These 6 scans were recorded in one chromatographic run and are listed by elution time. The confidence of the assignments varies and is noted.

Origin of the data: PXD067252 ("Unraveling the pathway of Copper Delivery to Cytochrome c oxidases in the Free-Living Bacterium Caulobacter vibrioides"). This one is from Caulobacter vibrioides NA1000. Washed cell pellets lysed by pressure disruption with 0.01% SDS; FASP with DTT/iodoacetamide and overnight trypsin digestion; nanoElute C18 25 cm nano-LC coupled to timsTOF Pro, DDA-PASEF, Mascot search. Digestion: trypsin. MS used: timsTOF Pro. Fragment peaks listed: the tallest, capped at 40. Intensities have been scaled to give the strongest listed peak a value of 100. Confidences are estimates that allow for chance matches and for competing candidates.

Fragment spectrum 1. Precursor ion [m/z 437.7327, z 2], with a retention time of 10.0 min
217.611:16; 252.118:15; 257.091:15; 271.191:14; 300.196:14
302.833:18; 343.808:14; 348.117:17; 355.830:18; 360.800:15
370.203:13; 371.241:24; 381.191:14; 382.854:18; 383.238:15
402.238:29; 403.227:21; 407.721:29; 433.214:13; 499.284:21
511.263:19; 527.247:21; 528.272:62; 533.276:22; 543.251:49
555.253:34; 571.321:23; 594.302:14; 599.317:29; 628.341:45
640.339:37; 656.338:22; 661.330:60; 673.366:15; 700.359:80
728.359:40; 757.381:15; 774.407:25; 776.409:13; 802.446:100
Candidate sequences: unidentified
Neutral mass: 873.451 Da

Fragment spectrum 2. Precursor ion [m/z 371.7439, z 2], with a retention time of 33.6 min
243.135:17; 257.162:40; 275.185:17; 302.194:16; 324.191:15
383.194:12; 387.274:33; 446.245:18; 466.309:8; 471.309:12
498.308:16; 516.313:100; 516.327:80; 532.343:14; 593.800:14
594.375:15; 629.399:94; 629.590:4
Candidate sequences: no reliable match
Neutral mass: 741.473 Da

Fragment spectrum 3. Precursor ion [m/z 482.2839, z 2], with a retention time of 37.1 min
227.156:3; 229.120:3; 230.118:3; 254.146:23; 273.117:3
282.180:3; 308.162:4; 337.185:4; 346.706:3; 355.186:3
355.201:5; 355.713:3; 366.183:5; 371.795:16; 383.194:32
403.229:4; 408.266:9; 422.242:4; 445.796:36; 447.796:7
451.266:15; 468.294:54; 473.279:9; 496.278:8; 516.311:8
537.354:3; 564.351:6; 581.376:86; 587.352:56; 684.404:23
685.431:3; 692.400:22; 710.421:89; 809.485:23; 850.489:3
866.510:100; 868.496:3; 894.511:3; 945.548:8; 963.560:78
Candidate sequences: not identified
Neutral mass: 962.553 Da

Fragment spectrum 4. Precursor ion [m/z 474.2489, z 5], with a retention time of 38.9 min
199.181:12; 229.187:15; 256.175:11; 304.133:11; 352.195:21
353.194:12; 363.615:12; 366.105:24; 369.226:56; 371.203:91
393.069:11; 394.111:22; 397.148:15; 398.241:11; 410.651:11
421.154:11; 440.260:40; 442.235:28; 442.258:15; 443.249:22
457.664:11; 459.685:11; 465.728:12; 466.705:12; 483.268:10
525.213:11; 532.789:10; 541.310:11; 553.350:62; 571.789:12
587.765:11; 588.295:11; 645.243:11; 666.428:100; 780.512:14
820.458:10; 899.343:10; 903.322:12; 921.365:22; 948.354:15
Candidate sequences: no peptide assigned
Neutral mass: 2366.208 Da

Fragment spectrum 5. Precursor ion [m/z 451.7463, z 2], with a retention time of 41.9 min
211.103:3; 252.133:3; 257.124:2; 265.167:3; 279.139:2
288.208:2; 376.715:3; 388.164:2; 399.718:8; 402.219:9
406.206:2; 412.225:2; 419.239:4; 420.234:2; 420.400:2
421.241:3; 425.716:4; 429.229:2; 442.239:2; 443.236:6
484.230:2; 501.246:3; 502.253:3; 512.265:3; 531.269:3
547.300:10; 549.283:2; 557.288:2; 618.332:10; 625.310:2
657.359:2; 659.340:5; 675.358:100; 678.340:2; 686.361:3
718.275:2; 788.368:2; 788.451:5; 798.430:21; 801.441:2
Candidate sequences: unassigned
Neutral mass: 901.478 Da

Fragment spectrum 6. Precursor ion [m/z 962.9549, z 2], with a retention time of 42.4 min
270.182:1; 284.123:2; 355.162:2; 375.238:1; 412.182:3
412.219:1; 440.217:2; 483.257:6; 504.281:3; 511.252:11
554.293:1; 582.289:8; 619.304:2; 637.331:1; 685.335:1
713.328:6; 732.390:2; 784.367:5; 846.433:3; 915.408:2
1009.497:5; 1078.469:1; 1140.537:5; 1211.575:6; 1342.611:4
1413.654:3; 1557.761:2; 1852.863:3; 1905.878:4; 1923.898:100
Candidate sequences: not identified
Neutral mass: 1923.895 Da
A peptide near this m/z would explain some peaks: APDAGVAMAMYNLDESIR [z=2] - 284.123 is b3, 355.162 is b4, 375.238 is y3, 412.182 is b5, 504.281 is y4, 511.252 is b6, 582.289 is b7, 619.304 is y5, 713.328 is b8, 732.390 is y6, 784.367 is b9, 846.433 is y7, 915.408 is b10, 1009.497 is y8, 1078.469 is b11, 1140.537 is y9, 1211.575 is y10, 1342.611 is y11, 1413.654 is y12, 1852.863 is y17